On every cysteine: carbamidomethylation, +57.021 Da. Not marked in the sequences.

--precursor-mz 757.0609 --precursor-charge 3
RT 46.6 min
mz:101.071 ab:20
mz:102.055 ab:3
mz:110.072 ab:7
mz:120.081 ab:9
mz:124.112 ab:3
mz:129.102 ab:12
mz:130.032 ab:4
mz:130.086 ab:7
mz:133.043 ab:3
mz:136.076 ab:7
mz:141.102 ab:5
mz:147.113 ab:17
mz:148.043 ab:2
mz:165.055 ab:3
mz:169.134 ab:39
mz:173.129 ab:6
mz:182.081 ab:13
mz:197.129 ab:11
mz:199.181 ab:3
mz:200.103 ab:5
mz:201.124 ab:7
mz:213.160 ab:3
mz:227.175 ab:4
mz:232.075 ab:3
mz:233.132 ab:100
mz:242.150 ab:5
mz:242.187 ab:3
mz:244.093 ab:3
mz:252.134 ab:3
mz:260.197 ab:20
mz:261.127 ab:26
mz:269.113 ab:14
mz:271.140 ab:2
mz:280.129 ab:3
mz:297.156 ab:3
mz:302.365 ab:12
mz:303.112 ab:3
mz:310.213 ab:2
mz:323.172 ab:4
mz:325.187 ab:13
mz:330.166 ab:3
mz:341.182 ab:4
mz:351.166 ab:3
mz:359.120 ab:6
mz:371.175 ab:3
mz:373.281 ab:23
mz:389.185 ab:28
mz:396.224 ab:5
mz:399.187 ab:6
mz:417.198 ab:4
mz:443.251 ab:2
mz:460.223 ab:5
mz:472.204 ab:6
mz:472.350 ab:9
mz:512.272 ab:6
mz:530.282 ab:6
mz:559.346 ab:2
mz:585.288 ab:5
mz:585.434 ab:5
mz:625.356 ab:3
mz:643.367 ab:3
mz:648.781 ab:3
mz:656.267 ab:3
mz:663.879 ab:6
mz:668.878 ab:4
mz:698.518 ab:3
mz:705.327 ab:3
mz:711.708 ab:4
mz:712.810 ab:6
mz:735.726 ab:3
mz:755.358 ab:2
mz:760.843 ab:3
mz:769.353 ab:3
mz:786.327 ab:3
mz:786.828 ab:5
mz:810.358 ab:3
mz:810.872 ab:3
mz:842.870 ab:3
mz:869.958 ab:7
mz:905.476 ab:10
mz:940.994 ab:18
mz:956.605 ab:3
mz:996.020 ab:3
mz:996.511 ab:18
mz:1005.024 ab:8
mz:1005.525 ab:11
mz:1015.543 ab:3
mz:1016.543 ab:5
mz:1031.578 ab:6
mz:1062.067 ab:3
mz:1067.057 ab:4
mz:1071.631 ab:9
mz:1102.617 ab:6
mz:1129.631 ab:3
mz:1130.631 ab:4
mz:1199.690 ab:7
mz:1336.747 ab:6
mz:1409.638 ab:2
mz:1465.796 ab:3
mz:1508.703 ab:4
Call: M[+15.9949]LQAACIEHQDEELLVLLK
How sure: 0.50
Alternative assignments: M[+15.9949]IQAACIEHQDEELLVLLK [0.50]
I/L variants: identical fragment masses.
Peaks accounted for (top candidate): immonium Q 101.07, immonium E 102.06, immonium H 110.07, y1-H2O 129.10, y1-NH3 130.09, immonium C(cam) 133.04, y1 147.11, b2-CH4SO 197.13, internal-LL-CO 199.18, internal-QA 200.10, internal-LV 213.16, internal-LL 227.18, internal-AC 232.08, a2 233.13, internal-LQ 242.15, y2-H2O 242.19, internal-QD 244.09, y2 260.20, b2 261.13, internal-QAA 271.14, internal-AAC 303.11, b3-CH4SO 325.19, b3-H2O 371.18, y3 373.28, b3 389.19, b4-CH4SO 396.22, b4 460.22, y4 472.35, y5 585.43, y11 2+ 668.88, y6 698.52, prec-CH4SO 3+ 735.73, b13 2+ 786.33, b13 2+ M+1 786.83, b14 2+ 842.87, y14 2+ 869.96, y15 2+ 905.48, y16 2+ 940.99, y8 956.61, y17-H2O 2+ 996.02, y17-NH3 2+ 996.51, y17 2+ 1005.02, y17 2+ M+1 1005.53, y9 1071.63, y10 1199.69, y11 1336.75, y12 1465.80

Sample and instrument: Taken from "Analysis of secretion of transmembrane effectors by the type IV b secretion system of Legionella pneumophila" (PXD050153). Taxonomy: Legionella pneumophila. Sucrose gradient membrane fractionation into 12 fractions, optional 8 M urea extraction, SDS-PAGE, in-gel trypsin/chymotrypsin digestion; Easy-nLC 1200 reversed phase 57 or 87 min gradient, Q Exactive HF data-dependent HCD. Protein cleavage by trypsin. Fragmented by HCD.